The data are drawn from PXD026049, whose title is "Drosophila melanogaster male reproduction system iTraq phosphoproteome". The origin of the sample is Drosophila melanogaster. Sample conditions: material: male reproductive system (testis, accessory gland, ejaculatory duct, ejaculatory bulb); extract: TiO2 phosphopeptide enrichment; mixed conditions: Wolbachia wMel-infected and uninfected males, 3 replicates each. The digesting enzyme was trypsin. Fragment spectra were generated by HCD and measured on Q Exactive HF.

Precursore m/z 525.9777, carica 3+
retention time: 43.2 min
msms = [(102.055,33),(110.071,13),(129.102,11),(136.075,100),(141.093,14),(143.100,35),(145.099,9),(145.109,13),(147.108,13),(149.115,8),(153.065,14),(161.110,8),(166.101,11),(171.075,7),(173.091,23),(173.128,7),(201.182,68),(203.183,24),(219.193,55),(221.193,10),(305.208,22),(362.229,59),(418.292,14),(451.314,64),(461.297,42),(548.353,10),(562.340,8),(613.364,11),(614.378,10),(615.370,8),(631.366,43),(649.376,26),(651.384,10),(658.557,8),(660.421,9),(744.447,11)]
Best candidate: (itraq8)-GVTSLAEYK(itraq8) - confident, 99%
PTMs: an iTRAQ 8-plex tag on the N-terminus and an iTRAQ 8-plex tag on K9
Elemental formula: C57[13C]14H118N16[15N]2O21
Calculated monoisotopic mass: 1574.9129 Da
Backbone bonds with an ion: 6 of 8
From protein: Heat shock protein 83 (Gp93, Q9VAY2)
Location: 517-525
Observed mass: 1574.911 Da
Assignments: {"451.314": "y1", "614.378": "y2", "362.229": "b1", "461.297": "b2", "562.340": "b3", "649.376": "b4", "631.366": "b4-18", "744.447": "b5-18", "102.055": "E immonium", "136.075": "Y immonium", "305.208": "tag ion"}